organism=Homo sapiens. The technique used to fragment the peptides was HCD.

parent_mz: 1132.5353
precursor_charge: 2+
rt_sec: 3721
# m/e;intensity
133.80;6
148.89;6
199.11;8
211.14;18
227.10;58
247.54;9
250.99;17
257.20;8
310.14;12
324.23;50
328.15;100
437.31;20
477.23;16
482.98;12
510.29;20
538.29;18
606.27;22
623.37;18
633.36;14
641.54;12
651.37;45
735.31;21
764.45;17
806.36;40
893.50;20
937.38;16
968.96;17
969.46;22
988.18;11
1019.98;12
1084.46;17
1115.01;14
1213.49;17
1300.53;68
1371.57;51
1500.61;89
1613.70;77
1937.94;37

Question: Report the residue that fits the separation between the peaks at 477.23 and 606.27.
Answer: Difference 129.04, in line with glutamate (E) (residue mass 129.04).

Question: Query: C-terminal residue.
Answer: Lysine (K)

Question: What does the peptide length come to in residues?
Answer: It contains 20 residues.

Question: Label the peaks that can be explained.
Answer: y4 (477.23), y5 (606.27), y6 (735.31), y7 (806.36), y8 (937.38), y9 (1084.46), y10 (1213.49), y11 (1300.53), y12 (1371.57), y13 (1500.61), y14 (1613.70), y17^2 (968.96), b2 (227.10), b3 (328.15), b5 (538.29), b6 (651.37), b7 (764.45), b8 (893.50), b3-18 (310.14), b6-18 (633.36), a2 (199.11), a5 (510.29), a6 (623.37), PL internal (211.14), PLL internal (324.23), PLLL internal (437.31), y17^2 13C (969.46)

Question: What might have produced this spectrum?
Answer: PETPLLLEASEFMAEESNEK (confidence 0.99)

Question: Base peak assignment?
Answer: m/z: 328.15 | Ion: b3 | Description: the first 3 residues (PET), charge 1+

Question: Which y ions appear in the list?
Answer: y4, y5, y6, y7, y8, y9, y10, y11, y12, y13, y14 and y17.